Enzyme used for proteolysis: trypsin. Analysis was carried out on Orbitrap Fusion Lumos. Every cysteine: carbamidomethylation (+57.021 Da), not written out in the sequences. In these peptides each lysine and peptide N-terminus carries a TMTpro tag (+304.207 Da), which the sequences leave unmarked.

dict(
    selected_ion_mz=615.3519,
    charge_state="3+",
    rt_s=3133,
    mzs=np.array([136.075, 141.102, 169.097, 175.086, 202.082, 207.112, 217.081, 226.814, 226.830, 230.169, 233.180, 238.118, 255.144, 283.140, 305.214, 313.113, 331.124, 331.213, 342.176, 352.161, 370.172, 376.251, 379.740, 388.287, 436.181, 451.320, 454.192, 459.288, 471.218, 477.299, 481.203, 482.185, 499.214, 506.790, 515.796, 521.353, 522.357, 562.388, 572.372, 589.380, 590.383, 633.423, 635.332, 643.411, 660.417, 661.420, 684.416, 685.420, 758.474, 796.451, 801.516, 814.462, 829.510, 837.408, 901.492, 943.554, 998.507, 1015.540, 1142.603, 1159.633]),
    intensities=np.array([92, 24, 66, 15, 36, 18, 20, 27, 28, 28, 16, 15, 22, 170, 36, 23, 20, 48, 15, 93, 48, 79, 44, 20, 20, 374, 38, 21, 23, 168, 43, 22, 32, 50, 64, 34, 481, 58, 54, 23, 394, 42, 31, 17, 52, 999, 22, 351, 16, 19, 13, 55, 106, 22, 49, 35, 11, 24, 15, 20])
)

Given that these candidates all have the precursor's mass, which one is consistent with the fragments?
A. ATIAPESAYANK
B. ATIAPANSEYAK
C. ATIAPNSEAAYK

B, i.e. ATIAPANSEYAK.

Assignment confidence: 0.99
Fragment assignments:
* 451.320 = y1 +K
* 522.357 = y2 +A
* 685.420 = y3 +Y
* 814.462 = y4 +E
* 901.492 = y5 +S
* 1015.540 = y6 +N
* 376.251 = b1 +A
* 477.299 = b2 +T
* 590.383 = b3 +I
* 661.420 = b4 +A
* 758.474 = b5 +P
* 829.510 = b6 +A
* 943.554 = b7 +N
* 1159.633 = b9 +SE
* 796.451 = y4-H2O
* 998.507 = y6-NH3
* 459.288 = b2-H2O
* 572.372 = b3-H2O
* 643.411 = b4-H2O
* 1142.603 = b9-NH3
* 562.388 = a3
* 633.423 = a4
* 801.516 = a6
* 141.102 = int AP-CO
* 169.097 = int AP
* 202.082 = int NS
* 217.081 = int SE
* 283.140 = int PAN
* 313.113 = int NSE-H2O
* 331.124 = int NSE
* 370.172 = int PANS
* 499.214 = int PANSE
* 136.075 = Imm-Y
* 305.214 = intact tag